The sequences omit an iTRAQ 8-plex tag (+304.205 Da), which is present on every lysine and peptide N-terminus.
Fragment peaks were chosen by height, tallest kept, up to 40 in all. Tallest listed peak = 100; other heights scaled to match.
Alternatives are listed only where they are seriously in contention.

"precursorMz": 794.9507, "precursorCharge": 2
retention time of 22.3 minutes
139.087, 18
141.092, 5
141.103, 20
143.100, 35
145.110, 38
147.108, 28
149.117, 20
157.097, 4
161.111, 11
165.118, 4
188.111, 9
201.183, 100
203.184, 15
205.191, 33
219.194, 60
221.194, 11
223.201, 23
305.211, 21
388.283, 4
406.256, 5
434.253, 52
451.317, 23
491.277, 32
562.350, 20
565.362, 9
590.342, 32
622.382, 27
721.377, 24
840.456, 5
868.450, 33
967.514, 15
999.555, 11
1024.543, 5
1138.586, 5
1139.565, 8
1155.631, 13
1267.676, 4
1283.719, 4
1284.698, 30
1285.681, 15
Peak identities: 305.211 cleaved tag, 406.256 a1, 434.253 b1, 451.317 y1, 491.277 b2, 562.350 a3, 565.362 y2, 590.342 b3, 622.382 y3, 721.377 b4, 840.456 a5, 868.450 b5, 967.514 b6, 999.555 y6, 1024.543 b7, 1138.586 b8, 1155.631 y8
Suggested sequence: EGVMFVGNK
Match probability: 0.99
Molecular formula: C57[13C]14H117N17[15N]2O19S
Monoisotopic mass: 1587.8904 Da
Bond coverage: 8 of 8
Observed mass: 1587.887 Da
Stretches of unproven order: none

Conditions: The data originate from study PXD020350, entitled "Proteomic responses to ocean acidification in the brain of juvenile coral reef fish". The analysed material came from Acanthochromis polyacanthus. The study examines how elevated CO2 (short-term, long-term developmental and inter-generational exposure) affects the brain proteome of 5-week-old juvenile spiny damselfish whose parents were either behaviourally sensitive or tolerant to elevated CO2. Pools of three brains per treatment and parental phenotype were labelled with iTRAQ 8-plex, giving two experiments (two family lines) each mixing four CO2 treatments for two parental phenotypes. Sample conditions: material: whole brain; time: juvenile, 5 weeks old; extract: protein, tryptic peptides, SCX fractionated; mixed channels: control and elevated CO2 (short-term, long-term, inter-generational) for sensitive and tolerant parental phenotypes. Enzymatic digestion was performed using trypsin. Mass spectrometer: Q Exactive HF.